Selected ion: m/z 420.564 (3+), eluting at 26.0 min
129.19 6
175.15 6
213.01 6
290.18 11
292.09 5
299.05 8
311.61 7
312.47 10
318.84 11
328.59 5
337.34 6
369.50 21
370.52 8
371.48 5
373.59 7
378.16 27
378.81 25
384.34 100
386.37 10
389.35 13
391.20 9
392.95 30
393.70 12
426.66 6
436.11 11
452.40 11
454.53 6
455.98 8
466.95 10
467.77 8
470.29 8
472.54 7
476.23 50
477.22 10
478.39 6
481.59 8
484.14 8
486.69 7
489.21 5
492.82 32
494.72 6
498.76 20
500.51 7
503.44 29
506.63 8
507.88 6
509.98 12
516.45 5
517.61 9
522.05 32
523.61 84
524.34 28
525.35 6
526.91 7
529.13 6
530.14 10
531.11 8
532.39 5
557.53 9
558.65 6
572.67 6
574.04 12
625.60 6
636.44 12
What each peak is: {"175.15": "y(1) +R", "290.18": "y(2) +D", "389.35": "y(3) +V", "476.23": "y(4) +S", "636.44": "y(5) +C(+57.02)", "318.84": "y(5)++", "369.50": "y(6)++ +T", "452.40": "b(4)", "523.61": "b(5) +A", "392.95": "b(7)++ +TC(+57.02)", "477.22": "y(4) M+1"}
ID: KPLIATC(+57.02)SVDR, 0.99
Share of listed intensity explained: 29%
Bond coverage: 7 of 10

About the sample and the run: The sample was sourced from Sus scrofa domesticus. The sample: strain: Pietrain; material: ejaculated spermatozoa; health: mature fertile; fraction: gel band 3; extract: SDS extraction, SDS-PAGE in-gel tryptic digest. Protease: trypsin. For these measurements the instrument was LTQ Orbitrap Velos and fragmentation was done by CID. Low-resolution MS/MS; allow 0.5 m/z on fragment masses.